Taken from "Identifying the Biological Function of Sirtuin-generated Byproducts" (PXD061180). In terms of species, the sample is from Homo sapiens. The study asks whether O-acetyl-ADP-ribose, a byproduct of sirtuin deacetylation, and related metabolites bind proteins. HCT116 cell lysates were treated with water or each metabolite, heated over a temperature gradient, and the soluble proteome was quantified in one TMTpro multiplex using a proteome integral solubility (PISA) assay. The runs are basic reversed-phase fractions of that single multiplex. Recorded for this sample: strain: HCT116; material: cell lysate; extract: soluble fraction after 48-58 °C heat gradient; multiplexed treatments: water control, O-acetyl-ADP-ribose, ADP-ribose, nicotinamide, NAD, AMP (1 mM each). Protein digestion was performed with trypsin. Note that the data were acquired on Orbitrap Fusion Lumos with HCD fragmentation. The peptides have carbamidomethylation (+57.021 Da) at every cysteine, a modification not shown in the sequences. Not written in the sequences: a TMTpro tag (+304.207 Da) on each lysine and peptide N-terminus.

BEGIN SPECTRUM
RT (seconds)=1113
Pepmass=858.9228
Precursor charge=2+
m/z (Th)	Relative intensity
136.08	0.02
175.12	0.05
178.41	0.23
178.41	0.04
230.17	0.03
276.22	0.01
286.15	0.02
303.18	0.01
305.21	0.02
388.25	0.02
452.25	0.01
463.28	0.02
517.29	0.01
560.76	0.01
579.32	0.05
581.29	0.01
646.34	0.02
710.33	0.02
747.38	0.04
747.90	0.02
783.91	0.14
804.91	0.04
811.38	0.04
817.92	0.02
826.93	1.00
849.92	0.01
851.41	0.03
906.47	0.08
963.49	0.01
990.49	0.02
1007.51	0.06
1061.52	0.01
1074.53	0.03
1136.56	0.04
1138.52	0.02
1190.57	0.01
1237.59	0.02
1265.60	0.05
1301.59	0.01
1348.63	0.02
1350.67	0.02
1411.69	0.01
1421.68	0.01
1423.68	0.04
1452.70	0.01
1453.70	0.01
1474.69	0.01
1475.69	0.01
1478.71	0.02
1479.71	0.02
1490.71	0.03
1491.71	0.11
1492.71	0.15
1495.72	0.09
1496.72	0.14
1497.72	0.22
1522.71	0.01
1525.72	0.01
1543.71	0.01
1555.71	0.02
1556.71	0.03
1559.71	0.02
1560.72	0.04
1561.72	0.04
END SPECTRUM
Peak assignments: 175.12 -> y1 +R, 303.18 -> y2 +Q, 579.32 -> y4 +YL, 906.47 -> y7 +PTE, 1007.51 -> y8 +T, 1136.56 -> y9 +E, 1265.60 -> y10 +E, 452.25 -> b1 +M(ox), 581.29 -> b2 +E, 710.33 -> b3 +E, 811.38 -> b4 +T, 1138.52 -> b7 +PTE, 1301.59 -> b8 +Y, 286.15 -> y2-NH3, 990.49 -> y8-NH3, 517.29 -> b2-CH4SO, 646.34 -> b3-CH4SO, 747.38 -> b4-CH4SO, 1074.53 -> b7-CH4SO, 1237.59 -> b8-CH4SO, 1350.67 -> b9-CH4SO, 826.93 -> prec-CH4SO^2, 849.92 -> prec-H2O^2, 136.08 -> imm. Y, 305.21 -> cleaved tag
Candidates:
  M(ox)EETPTEYLQR [99%]
PTMs: oxidation on M1
Molecular formula: C67[13C]7H118N16[15N]2O26S
Protein: ATP-binding cassette sub-family F member 1 (ABCF1, Q8NE71)
Protein positions: 703-713
Taxon: Homo sapiens
Observed mass: 1715.831 Da
Residues the ladder does not order: P5-E7